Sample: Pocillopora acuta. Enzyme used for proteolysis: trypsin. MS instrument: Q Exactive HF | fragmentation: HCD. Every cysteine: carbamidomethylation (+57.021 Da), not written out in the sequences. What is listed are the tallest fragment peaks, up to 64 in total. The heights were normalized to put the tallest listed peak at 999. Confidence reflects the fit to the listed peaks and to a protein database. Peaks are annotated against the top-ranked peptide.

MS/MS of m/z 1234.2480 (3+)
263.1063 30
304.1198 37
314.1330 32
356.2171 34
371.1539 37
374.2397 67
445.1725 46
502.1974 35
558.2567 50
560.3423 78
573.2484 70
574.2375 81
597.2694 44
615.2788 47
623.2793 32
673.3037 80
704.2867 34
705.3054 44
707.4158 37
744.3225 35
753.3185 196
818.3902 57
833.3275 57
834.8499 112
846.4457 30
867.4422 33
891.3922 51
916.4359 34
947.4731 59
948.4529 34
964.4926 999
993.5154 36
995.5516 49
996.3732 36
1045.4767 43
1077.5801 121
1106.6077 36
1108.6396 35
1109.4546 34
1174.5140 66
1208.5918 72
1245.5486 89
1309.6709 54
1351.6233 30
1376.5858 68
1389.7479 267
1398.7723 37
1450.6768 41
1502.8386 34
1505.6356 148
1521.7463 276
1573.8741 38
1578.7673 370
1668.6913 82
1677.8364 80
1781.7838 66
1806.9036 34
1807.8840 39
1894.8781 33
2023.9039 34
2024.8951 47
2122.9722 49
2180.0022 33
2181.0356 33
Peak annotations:
374.2397 → y3
560.3423 → y5
707.4158 → y6
867.4422 → y7
964.4926 → y8
1077.5801 → y9
1309.6709 → y11
1521.7463 → y13
1578.7673 → y14
1677.8364 → y15
1806.9036 → y16
1450.6768 → y25²⁺
574.2375 → b5
673.3037 → b6
916.4359 → b8
1045.4767 → b9
1174.5140 → b10
1245.5486 → b11
623.2793 → b11²⁺
1376.5858 → b12
1505.6356 → b13
753.3185 → b13²⁺
1668.6913 → b14
834.8499 → b14²⁺
1781.7838 → b15
891.3922 → b15²⁺
1894.8781 → b16
2023.9039 → b17
2122.9722 → b18
2180.0022 → b19
947.4731 → y8-NH3
744.3225 → b13-H2O²⁺
304.1198 → a3
314.1330 → internal PDT
356.2171 → internal LLE
371.1539 → internal GPDT
445.1725 → internal PDTM
558.2567 → internal PDTMI
705.3054 → internal PCFSVN
2024.8951 → b17 M+1
Peptide candidates:
1. SN(deam)EELVKDEEAMEYLLEVGPDTMIPCFSVNLK | strong
Modifications: deamidation on N2; Chemical formula: C161H254N36O57S3; Calculated monoisotopic mass: 3699.7246 Da; Explained intensity: 76%; Bond coverage: 22 of 31; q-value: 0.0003; Residues the ladder does not order: S1-L5, P20-D21, T22-M23, S28-V29, N30-K32